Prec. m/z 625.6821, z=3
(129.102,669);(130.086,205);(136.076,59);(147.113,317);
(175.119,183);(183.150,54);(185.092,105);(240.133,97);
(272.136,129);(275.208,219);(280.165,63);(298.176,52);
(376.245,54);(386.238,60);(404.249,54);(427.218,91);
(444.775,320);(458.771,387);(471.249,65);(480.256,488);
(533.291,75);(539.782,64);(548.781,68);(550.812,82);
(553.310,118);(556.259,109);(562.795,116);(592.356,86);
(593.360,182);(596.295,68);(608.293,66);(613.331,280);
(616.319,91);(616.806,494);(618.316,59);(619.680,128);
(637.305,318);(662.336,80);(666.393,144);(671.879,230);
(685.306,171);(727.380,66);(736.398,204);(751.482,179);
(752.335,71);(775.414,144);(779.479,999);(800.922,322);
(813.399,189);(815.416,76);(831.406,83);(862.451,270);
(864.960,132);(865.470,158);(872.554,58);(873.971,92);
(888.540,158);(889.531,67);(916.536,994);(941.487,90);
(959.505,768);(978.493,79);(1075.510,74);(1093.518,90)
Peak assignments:
- y1 +K, 147.113
- y2 +K, 275.208
- y3 +E, 404.249
- y4 +E, 533.291
- y5 +E, 662.336
- y6 +L, 775.414
- y7 +S, 862.451
- y8 +P, 959.505
- y8++, 480.256
- y9++ +H, 548.781
- b5, 553.310
- b6 +L, 666.393
- b7 +L, 779.479
- b8 +H, 916.536
- b8++, 458.771
- b10++ +PS, 550.812
- b12++ +LE, 671.879
- b13++ +E, 736.398
- b14++ +E, 800.922
- b15++ +K, 864.960
- y1-H2O, 129.102
- y1-NH3, 130.086
- y3-H2O, 386.238
- y8-H2O, 941.487
- y8-H2O++, 471.249
- y9-H2O++, 539.782
- a2, 183.150
- a7, 751.482
- a8, 888.540
- prec-H2O+++, 619.680
- int PS, 185.092
- int RD, 272.136
- int PSL-H2O, 280.165
- int PSL, 298.176
- int PSLE, 427.218
- int PSLEE, 556.259
- int PSLEEE, 685.306
Top candidate: PLARDLLHPSLEEEKK
P(correct): 0.99
Formula: C83H139N23O26; Monoisotopic mass: 1874.0262 Da; Error: -0.9 ppm; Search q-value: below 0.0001; Source protein: Small ribosomal subunit protein eS27-like (Rps27l, Q6ZWY3); Position in protein: 2-17; Organism: Mus musculus; Order not fixed by the main ion series: P1-D5

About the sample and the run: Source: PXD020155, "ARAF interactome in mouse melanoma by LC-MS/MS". The sample under study is from Mus musculus. Digestion enzyme: trypsin. Instrument: Q Exactive HF-X; fragmentation: HCD.